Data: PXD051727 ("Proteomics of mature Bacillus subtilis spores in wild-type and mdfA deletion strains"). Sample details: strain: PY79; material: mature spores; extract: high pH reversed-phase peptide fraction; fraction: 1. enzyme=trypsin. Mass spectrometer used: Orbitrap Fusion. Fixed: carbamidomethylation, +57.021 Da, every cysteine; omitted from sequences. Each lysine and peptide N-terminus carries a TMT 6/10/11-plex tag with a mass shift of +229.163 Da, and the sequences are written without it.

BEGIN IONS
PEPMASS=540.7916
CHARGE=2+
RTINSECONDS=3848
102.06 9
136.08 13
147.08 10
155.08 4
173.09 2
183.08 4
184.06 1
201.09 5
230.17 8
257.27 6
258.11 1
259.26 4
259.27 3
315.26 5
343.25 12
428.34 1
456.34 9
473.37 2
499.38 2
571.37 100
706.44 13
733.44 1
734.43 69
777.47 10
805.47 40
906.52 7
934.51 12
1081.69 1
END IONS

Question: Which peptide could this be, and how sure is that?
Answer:
  LLDYAEAG (prob. 99%)

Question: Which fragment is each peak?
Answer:
imm. E	102.06
imm. Y	136.08
y2	147.08
internal AE-CO	173.09
internal AE-H2O	183.08
internal AE	201.09
intact tag	230.17
y3-H2O	258.11
a1	315.26
b1	343.25
a2	428.34
b2	456.34
b3	571.37
a4	706.44
b4	734.43
a5	777.47
b5	805.47
a6	906.52
b6	934.51

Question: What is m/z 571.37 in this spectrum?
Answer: What appears at m/z 571.37 is b3, namely the first 3 residues (LLD), charge 1+.

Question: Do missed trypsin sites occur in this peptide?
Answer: None.